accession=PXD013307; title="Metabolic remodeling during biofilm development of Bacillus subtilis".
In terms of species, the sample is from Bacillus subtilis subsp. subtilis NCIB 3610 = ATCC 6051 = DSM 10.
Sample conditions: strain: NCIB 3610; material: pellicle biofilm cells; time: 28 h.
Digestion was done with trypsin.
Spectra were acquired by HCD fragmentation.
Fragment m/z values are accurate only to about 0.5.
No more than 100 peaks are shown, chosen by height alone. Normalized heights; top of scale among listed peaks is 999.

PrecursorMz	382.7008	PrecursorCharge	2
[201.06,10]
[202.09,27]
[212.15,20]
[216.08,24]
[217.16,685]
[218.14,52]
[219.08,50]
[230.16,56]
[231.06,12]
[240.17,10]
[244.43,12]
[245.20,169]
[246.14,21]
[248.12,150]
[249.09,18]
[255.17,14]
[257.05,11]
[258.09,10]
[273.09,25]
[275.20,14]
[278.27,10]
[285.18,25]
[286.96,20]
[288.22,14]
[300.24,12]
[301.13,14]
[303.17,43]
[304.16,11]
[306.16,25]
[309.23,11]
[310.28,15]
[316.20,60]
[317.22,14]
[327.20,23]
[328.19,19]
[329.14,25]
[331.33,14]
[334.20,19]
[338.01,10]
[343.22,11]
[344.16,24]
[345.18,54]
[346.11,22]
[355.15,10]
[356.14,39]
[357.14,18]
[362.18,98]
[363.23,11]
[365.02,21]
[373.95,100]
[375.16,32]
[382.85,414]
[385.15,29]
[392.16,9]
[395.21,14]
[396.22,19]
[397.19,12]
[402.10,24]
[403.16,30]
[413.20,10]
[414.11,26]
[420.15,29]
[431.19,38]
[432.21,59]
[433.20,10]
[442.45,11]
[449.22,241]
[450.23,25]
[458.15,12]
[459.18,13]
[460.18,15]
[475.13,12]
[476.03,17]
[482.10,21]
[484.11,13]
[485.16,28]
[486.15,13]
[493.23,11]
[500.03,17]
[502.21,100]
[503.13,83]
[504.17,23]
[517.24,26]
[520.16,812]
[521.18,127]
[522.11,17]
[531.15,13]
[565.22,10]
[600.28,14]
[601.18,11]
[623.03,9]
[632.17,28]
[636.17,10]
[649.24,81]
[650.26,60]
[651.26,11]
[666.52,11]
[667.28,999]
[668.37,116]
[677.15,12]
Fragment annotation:
| m/z | ion |
|---|---|
| 248.12 | y2 +TK |
| 362.18 | y3 +N |
| 449.22 | y4 +S |
| 520.16 | y5 +A |
| 667.28 | y6 +F |
| 245.20 | b2 +PF |
| 316.20 | b3 +A |
| 403.16 | b4 +S |
| 517.24 | b5 +N |
| 230.16 | y2-18 |
| 344.16 | y3-18 |
| 345.18 | y3-17 |
| 431.19 | y4-18 |
| 432.21 | y4-17 |
| 502.21 | y5-18 |
| 649.24 | y6-18 |
| 385.15 | b4-18 |
| 217.16 | a2 |
| 373.95 | precursor-18^2+ |
| 363.23 | y3 M+1 |
| 433.20 | y4-17 M+1 |
| 450.23 | y4 M+1 |
| 521.18 | y5 M+1 |
| 668.37 | y6 M+1 |
Peptide call: PFASNTK - confident
Modifications: none | Explained intensity: 69% | Backbone bonds with an ion: 5 of 6 | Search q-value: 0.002 | From protein: scyllo-inositol 2-dehydrogenase (NADP(+)) IolU (iolU, O05265) | Position in protein: 95-101 | Neutral mass: 763.387 Da